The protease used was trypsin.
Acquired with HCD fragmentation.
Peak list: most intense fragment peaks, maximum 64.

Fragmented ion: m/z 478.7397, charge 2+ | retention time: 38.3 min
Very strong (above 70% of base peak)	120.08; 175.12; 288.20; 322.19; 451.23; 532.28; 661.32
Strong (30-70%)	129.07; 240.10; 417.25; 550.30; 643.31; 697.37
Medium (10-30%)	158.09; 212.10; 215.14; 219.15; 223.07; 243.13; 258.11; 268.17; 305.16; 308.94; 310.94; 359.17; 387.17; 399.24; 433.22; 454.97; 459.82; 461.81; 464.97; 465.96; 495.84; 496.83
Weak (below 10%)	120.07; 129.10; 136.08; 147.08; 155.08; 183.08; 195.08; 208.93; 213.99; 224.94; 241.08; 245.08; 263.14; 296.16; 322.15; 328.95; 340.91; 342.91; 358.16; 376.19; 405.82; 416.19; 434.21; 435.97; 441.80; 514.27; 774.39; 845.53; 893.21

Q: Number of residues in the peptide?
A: Its length is 8 residues.

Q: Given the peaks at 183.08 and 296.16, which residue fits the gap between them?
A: The distance between the peaks is 113.08, which fits the residue mass of leucine or isoleucine (L/I), 113.08.

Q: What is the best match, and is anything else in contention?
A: [Gln->pyro-Glu]-QAIEDELR [0.99]

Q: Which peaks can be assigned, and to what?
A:
155.08  a(2)
158.09  y(1)-NH3
175.12  y(1)
183.08  b(2)
268.17  a(3)
288.20  y(2)
296.16  b(3)
358.16  internal IED
399.24  y(3)-H2O
417.25  y(3)
514.27  y(4)-H2O
532.28  y(4)
643.31  y(5)-H2O
661.32  y(5)

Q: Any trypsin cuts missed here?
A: Missed sites: 0.

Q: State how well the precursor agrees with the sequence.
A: A theoretical m/z of 478.7378 puts the error at +3.9 ppm.